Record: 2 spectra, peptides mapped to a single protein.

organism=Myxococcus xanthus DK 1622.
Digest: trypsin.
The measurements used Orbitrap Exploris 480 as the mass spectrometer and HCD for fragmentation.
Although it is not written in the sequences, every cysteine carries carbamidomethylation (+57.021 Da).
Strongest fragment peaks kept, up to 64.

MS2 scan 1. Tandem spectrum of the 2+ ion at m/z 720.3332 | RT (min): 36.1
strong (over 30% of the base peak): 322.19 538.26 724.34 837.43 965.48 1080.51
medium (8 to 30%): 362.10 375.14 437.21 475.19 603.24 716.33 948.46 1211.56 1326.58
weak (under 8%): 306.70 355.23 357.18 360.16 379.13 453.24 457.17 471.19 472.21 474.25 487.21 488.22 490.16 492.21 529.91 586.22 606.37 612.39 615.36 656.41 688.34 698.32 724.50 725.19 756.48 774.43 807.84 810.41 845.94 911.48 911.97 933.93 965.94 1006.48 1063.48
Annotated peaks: y2 +FR = 322.19, y3 +D = 437.21, y4 +T = 538.26, y5 +W = 724.34, y6 +L = 837.43, y7 +Q = 965.48, y8 +D = 1080.51, y9 +M = 1211.56, y10 +D = 1326.58, b3 +LDM = 360.16, b4 +D = 475.19, b5 +Q = 603.24, b6 +L = 716.33, y7-NH3 = 948.46, y8-NH3 = 1063.48, b4-H2O = 457.17, b5-NH3 = 586.22, b6-H2O = 698.32, int. DQL = 357.18, int. DMD = 362.10, int. MDQ = 375.14, int. DMDQ = 490.16
Peptide: LDMDQLWTDFR
P(correct): 99%
Lower-ranked matches: none found

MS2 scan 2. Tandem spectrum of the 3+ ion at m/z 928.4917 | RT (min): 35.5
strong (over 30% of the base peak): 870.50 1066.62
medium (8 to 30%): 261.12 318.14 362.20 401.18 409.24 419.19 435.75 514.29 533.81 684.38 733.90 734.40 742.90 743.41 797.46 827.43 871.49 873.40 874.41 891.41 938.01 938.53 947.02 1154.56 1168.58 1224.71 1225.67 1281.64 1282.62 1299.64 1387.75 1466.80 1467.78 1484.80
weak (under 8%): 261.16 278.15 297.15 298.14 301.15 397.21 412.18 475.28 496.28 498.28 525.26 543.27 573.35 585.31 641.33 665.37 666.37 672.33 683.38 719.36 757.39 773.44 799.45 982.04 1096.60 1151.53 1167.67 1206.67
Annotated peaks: y4 = 362.20, y5 +L = 475.28, y8 +AQV = 773.44, y9 +P = 870.50, y9++ = 435.75, y11 +PV = 1066.62, y11++ = 533.81, y12 +T = 1167.67, y13 +G = 1224.71, y14 +Y = 1387.75, y15 +P = 1484.80, y15++ = 742.90, y16++ +L = 799.45, y19++ +PPT = 947.02, b3 +AQT = 301.15, b5 +EL = 543.27, b8 +FNS = 891.41, b12 = 1299.64, y13-H2O = 1206.67, y15-H2O = 1466.80, y15-NH3 = 1467.78, y15-H2O++ = 733.90, y15-NH3++ = 734.40, y19-H2O++ = 938.01, y19-NH3++ = 938.53, y20-NH3++ = 982.04, b4-H2O = 412.18, b5-H2O = 525.26, b6-H2O = 672.33, b8-H2O = 873.40, b8-NH3 = 874.41, b11-H2O = 1168.58, b12-H2O = 1281.64, b12-NH3 = 1282.62, int. PY = 261.12, int. LF = 261.16, int. PAQ = 297.15, int. PYG = 318.14, int. PPTL = 409.24, int. PYGT = 419.19
Peptide: AQTELFNSPPTLPYGTPVPAQVLSGAK
P(correct): 99%
Lower-ranked matches: none found

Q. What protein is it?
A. Helicase HerA central domain-containing protein (MXAN_1591, Q1DBY0).

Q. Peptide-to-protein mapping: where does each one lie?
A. LDMDQLWTDFR (425-435), AQTELFNSPPTLPYGTPVPAQVLSGAK (628-654).

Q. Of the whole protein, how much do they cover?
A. Coverage: 38 of 1161 residues, 3%.